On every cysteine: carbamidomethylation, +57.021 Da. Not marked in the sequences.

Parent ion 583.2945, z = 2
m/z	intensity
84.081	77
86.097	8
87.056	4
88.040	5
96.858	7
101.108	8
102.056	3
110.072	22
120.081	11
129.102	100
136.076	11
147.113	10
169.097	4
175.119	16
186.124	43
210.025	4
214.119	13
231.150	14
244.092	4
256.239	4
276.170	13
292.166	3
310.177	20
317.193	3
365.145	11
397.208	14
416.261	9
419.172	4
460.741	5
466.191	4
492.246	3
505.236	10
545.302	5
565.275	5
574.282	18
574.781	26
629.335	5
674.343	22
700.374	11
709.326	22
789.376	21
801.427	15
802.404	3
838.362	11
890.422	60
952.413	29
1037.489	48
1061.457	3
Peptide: KFTDEEVAAR
Confidence: 99%
Molecular formula: C50H80N14O18; Theoretical neutral mass: 1164.5775 Da; Mass error: -2.6 ppm; Intensity explained: 45%; Bonds covered: 8 of 9; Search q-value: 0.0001; Precursor neutral mass: 1164.574 Da
Fragment assignments: 84.081 -> Imm-K-17; 890.422 -> y8; 1037.489 -> y9; 574.781 -> p-17^2; 674.343 -> y6; 789.376 -> y7; 574.282 -> p-18^2; 175.119 -> y1; 276.170 -> b2; 120.081 -> Imm-F; 416.261 -> y4; 101.108 -> a1; 545.302 -> y5; 88.040 -> Imm-D; 102.056 -> Imm-E; 492.246 -> b4; 317.193 -> y3

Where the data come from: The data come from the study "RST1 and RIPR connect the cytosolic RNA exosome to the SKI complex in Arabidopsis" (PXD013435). Sample organism: Arabidopsis thaliana. The enzyme used for digestion was trypsin. Measured on Q Exactive.